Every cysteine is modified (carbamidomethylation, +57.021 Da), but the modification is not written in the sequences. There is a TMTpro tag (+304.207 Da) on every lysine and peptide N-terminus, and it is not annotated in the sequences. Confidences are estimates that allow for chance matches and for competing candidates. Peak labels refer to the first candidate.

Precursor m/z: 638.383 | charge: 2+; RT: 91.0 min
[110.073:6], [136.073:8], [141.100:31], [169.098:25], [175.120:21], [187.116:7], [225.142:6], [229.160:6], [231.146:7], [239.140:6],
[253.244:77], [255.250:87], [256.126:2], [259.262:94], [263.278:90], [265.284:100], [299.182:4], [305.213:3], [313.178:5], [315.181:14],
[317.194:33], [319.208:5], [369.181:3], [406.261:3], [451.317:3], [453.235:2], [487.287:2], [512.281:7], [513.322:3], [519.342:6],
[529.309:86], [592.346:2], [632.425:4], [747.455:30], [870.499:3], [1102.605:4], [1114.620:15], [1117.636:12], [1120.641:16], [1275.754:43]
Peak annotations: 175.12 y1; 529.31 y5; 870.50 y8; 406.26 b1; 519.34 b2; 632.43 b3; 747.46 b4; 512.28 y5-NH3; 1275.75 precursor; 305.21 intact tag
Interpretation: TLIDPASVR, 99%
Modifications: only the fixed ones
Elemental formula: C50[13C]7H99N13[15N]2O17
Calculated monoisotopic mass: 1274.7519 Da
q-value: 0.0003
Protein match: Isoleucine--tRNA ligase, cytoplasmic (Iars1, G3HP24)
Protein positions: 786-794
Taxon: Cricetulus griseus
Neutral mass: 1274.751 Da
Order taken from the database: P5-V8

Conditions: The sample comes from Cricetulus griseus. Sample conditions: run type: fraction series; strain: CHO-K1 GS; material: cells; extract: tryptic peptides, high pH reversed-phase fraction; fraction: fraction 3. Proteins were cut into peptides with trypsin. The instrument used was timsTOF Pro.